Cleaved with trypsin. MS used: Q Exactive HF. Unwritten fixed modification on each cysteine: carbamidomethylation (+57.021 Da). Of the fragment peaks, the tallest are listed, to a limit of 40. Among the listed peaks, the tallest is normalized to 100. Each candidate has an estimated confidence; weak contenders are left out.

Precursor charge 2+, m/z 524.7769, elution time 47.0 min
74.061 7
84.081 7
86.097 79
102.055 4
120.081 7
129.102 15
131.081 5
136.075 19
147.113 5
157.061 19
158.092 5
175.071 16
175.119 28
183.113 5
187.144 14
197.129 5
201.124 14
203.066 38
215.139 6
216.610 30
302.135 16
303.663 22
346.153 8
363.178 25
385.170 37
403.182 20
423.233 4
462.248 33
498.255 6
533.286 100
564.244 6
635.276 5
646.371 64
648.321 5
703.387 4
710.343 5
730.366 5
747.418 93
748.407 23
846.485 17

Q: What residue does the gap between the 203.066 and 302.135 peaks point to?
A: Gap: 99.069 | Match: valine (V) | Residue mass: 99.068

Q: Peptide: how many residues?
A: The peptide has 10 residues.

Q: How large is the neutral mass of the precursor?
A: 1047.539 Da, where the mass equals 2 times (m/z − 1.00728).

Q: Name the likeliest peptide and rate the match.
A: SDVTIAVGMR (secure, 99%)

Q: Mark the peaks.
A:
175.12 → y1
363.18 → y3
462.25 → y4
533.29 → y5
646.37 → y6
747.42 → y7
846.49 → y8
203.07 → b2
302.14 → b3
403.18 → b4
158.09 → y1-NH3
346.15 → y3-NH3
385.17 → b4-H2O
498.26 → b5-H2O
175.07 → a2
183.11 → internal VT-H2O
187.14 → internal TI-CO
197.13 → internal TI-H2O
201.12 → internal VT
215.14 → internal TI
74.06 → T immonium
86.10 → L/I immonium

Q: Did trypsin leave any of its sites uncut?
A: No site was missed.

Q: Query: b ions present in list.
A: b2, b3 and b4.

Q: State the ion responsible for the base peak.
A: The signal at m/z 533.286 corresponds to y5, namely the last 5 residues (AVGMR), charge 1+.

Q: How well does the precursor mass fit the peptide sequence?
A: The expected m/z is 524.7764, making the error +0.9 ppm.